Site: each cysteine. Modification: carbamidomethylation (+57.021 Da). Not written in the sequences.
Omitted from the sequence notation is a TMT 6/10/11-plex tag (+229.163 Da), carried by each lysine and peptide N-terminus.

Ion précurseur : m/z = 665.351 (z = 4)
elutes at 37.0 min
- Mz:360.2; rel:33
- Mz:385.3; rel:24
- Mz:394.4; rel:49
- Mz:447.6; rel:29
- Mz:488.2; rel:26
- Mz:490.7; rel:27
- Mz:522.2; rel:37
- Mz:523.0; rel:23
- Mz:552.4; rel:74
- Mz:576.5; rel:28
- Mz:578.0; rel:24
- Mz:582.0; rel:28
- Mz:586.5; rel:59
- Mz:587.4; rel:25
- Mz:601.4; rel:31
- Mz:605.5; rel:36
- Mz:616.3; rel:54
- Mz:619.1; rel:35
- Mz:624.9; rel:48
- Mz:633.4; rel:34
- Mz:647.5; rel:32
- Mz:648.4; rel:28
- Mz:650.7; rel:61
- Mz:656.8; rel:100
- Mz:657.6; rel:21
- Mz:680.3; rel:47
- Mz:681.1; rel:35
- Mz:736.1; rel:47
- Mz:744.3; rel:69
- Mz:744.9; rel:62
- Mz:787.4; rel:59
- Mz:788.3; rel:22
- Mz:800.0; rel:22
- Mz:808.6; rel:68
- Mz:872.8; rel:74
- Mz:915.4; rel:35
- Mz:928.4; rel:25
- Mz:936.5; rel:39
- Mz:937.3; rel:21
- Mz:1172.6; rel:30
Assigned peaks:
360.2  y_6^2
488.2  y_8^2 +QQ
552.4  y_9^2 +Q
616.3  y_10^2 +Q
680.3  y_11^2 +Q
744.3  y_12^2 +Q
808.6  y_13^2 +Q
872.8  y_14^2 +Q
582.0  y_14^3
936.5  y_15^2 +Q
624.9  y_15^3
601.4  b_4
787.4  b_5 +W
915.4  b_6 +Q
788.3  b_5+i
Interpretation: GLNSWQQQQQQQQQPRPPPR, 0.99
Theoretical neutral mass: 2657.3738 Da
Share of listed intensity explained: 44%
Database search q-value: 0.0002
From protein: Tensin-1 (TNS1, Q9HBL0)
Precursor neutral mass: 2657.375 Da
Order taken from the database: G1-S4, P15-R20

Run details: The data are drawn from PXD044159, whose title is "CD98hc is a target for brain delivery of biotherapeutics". The material is from Homo sapiens. The proteins had been digested by trypsin. Acquired on Orbitrap Fusion with CID. Fragments were measured at unit resolution, so match them within 0.5 m/z.